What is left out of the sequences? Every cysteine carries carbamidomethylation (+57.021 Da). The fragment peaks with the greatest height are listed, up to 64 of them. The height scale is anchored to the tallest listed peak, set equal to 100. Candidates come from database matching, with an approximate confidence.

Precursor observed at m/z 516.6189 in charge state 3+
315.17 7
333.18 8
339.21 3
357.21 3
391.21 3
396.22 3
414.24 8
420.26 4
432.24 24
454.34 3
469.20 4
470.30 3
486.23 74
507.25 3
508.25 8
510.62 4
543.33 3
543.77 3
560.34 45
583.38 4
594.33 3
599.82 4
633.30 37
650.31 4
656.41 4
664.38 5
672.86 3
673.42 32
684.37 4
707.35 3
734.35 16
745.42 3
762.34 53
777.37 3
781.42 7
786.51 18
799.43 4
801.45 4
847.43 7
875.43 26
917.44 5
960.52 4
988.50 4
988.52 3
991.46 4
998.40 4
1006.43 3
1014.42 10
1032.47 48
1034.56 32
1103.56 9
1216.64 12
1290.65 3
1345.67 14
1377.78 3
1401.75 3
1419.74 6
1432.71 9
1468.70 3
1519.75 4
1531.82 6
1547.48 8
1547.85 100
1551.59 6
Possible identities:
  RDVDFELIKVEGK 0.99
Modifications: none | Molecular formula: C69H114N18O22 | Calculated mass: 1546.8355 Da | Mass error: -0.4 ppm | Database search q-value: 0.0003 | Source protein: T-complex protein 1 subunit epsilon (CCT5, P48643) | Order taken from the database: R1-D4
Peak assignments: p 1547.85, b4 486.23, b6 762.34, y5 560.34, b5 633.30, y6 673.42, b7 875.43, y4 432.24, y7 786.51, a6 734.35, y3 333.18, y4-H2O 414.24, a7 847.43, y3-H2O 315.17, a8 960.52, b4-NH3 469.20, b10-NH3^2 599.82, p-H2O^3 510.62, int(IKVE) 470.30, b11^2 672.86, int(KVE) 357.21, b12 1401.75, b8 988.52

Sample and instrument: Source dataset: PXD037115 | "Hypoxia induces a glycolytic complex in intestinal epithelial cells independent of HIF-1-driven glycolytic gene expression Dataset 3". Sample organism: Homo sapiens. The enzyme used for digestion was trypsin. These spectra were measured on Q Exactive. Processing: isotope clusters collapsed and converted to charge 1; other peaks left as measured.